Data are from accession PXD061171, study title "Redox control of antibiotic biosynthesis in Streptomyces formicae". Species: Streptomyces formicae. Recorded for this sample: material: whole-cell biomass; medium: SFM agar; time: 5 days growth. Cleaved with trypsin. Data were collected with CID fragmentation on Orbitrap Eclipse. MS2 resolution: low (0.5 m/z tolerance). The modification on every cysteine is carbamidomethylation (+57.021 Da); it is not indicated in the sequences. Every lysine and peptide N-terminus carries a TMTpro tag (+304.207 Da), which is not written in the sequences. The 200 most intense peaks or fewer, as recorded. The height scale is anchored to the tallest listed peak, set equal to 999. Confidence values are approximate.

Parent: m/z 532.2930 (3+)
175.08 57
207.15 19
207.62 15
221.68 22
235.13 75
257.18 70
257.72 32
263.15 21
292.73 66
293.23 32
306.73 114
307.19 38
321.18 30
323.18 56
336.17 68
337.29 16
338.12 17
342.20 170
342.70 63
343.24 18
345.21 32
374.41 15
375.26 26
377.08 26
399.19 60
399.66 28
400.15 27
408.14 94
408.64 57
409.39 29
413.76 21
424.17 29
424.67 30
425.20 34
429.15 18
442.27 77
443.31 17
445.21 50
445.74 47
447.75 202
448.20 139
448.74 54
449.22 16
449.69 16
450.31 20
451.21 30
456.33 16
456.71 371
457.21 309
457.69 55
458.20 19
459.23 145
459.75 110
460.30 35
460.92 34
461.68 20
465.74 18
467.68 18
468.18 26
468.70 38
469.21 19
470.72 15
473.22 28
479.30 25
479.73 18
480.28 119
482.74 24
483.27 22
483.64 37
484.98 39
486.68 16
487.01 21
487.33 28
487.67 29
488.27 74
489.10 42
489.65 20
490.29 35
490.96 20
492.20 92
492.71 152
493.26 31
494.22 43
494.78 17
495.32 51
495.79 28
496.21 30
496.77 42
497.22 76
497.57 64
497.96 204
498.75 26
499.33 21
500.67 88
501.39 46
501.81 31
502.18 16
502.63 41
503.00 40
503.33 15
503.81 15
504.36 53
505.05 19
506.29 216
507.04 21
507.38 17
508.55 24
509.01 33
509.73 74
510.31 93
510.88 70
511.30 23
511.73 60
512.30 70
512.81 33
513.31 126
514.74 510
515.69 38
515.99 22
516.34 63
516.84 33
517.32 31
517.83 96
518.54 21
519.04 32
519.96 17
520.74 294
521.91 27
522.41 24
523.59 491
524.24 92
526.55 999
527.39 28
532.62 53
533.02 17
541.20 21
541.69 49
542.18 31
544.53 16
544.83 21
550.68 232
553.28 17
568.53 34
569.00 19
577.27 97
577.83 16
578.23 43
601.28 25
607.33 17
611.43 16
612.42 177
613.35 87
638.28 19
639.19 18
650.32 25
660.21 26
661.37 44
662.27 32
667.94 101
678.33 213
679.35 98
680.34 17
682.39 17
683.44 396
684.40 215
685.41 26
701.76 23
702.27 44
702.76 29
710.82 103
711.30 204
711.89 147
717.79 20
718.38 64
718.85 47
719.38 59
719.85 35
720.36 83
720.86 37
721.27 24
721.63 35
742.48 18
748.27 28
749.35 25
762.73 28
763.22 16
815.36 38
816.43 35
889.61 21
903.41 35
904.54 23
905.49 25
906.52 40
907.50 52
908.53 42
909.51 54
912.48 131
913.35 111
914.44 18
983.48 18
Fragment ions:
precursor-H2O^3	526.55
b4	683.44
y8^2	456.71
b4 isotope	684.40
y6	678.33
b11^2	711.30
y8-H2O^2	447.75
b3	612.42
b4^2	342.20
y9^2	492.71
b6^2	459.23
y8	912.48
b2	513.31
b3^2 or b6^3	306.73
y6 isotope	679.35
y5	577.27
y7^2	408.14
b3 isotope	613.35
b1	442.27
b1 isotope	443.31
Ranking:
- HAVAPHTSISDR: very strong, 99%
Explained intensity: 32%
Termini: one end was not made by the enzyme